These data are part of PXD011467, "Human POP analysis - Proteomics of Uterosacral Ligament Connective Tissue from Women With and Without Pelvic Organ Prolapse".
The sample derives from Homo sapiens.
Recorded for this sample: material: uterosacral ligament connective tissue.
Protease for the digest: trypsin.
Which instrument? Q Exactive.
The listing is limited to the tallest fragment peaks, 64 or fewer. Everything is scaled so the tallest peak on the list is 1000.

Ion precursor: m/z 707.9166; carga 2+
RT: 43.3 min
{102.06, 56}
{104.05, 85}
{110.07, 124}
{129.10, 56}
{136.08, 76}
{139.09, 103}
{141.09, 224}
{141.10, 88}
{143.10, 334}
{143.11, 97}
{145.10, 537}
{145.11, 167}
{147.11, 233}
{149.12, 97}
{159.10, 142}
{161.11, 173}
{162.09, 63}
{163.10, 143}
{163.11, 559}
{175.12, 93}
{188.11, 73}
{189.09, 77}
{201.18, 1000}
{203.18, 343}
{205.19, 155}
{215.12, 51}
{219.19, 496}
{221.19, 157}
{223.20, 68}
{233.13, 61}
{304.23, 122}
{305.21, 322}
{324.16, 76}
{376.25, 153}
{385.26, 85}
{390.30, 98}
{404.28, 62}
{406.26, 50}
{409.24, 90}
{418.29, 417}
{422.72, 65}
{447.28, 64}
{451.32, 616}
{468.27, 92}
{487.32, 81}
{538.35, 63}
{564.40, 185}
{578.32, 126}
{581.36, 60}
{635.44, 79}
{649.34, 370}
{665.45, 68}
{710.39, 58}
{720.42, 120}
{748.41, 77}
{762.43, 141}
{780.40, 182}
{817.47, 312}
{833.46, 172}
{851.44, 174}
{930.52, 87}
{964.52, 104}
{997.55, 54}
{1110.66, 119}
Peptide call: [+304.2054]-LC[+57.0215]MAALK[+304.2054] 98%
Mods: an iTRAQ 8-plex tag on the N-terminus, carbamidomethylation on C2 and an iTRAQ 8-plex tag on K7 | Calculated mass: 1413.8297 Da | Precursor mass error: -7.8 ppm | Intensity explained: 21% | Bonds covered: 5 of 6
Peak assignments: 104.05 (imm. M), 305.21 (intact tag), 390.30 (a1), 418.29 (b1), 451.32 (y1), 564.40 (y2), 578.32 (b2), 780.40 (b4), 851.44 (b5), 964.52 (b6)
Apparently also in the isolation window: [+304.2054]-AASDIAMTELPPTHPIR (3+), giving 175.12 (y1), 385.26 (y3), 447.28 (b2), 649.34 (b4), 720.42 (y6), 762.43 (b5), 817.47 (y7), 833.46 (b6)